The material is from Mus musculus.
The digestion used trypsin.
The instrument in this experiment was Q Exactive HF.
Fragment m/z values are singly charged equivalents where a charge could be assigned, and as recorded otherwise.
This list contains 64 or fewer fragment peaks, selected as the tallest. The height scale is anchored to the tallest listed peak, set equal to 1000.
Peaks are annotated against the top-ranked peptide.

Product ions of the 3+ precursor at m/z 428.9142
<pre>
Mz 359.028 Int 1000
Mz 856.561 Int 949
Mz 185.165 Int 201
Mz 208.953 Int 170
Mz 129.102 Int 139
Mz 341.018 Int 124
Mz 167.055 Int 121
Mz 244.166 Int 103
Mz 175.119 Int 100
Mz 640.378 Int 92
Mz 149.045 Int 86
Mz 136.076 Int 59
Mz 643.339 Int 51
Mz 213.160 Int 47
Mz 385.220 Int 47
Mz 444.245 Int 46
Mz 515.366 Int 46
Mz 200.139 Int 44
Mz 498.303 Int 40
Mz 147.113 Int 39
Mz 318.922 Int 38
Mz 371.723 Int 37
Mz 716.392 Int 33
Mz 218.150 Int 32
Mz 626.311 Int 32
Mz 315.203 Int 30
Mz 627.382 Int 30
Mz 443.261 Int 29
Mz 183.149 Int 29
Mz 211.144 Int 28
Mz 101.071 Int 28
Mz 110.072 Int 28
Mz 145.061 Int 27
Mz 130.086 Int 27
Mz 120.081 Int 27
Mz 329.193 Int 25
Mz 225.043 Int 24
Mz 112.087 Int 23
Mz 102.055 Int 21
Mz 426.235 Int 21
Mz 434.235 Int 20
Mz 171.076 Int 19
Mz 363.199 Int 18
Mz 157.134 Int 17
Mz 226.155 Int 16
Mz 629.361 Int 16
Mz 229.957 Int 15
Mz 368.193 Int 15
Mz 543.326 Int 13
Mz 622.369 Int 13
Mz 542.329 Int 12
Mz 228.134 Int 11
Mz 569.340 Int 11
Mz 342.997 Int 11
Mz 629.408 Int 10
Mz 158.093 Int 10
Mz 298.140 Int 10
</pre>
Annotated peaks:
147.11 → y1
244.17 → y2
315.20 → y3
443.26 → y4
542.33 → y5
629.36 → y6
716.39 → y7
385.22 → b3
498.30 → b4
569.34 → b5
129.10 → y1-H2O
130.09 → y1-NH3
226.16 → y2-H2O
426.24 → y4-NH3
120.08 → b2-H2O++
368.19 → b3-NH3
363.20 → b7-H2O++
101.07 → imm(Q)
Leading candidate: KQQLASSVQAPK
Est. probability: 0.90
Close rivals: none close
Monoisotopic mass: 1283.7197 Da | Precursor error: +0.8 ppm | Bonds covered: 9 of 11 | Species: Mus musculus | Observed mass: 1283.721 Da